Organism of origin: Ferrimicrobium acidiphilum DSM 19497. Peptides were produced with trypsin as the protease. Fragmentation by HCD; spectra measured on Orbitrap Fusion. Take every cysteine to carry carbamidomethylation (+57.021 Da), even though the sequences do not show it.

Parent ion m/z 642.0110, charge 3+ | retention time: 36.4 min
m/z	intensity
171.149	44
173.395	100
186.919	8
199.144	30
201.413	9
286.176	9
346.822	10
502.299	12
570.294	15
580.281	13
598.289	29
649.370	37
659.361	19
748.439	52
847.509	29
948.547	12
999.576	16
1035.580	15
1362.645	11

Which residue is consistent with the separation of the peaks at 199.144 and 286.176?
The two peaks differ by 87.032; this matches serine (S), residue mass 87.032.

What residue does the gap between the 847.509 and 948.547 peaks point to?
Delta = 101.038; match: threonine (T) (residue mass 101.048).

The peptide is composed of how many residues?
Peptide length = 18 residues.

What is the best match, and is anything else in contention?
VVSYSAPNASTVVFQLNK
How sure: 0.99

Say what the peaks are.
m/z 171.149: a2
m/z 199.144: b2
m/z 286.176: b3
m/z 502.299: y4
m/z 649.370: y5
m/z 659.361: y12^2+
m/z 748.439: y6
m/z 847.509: y7
m/z 948.547: y8
m/z 1035.580: y9

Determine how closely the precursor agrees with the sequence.
Calculated m/z 642.0107 implies an error of +0.5 ppm.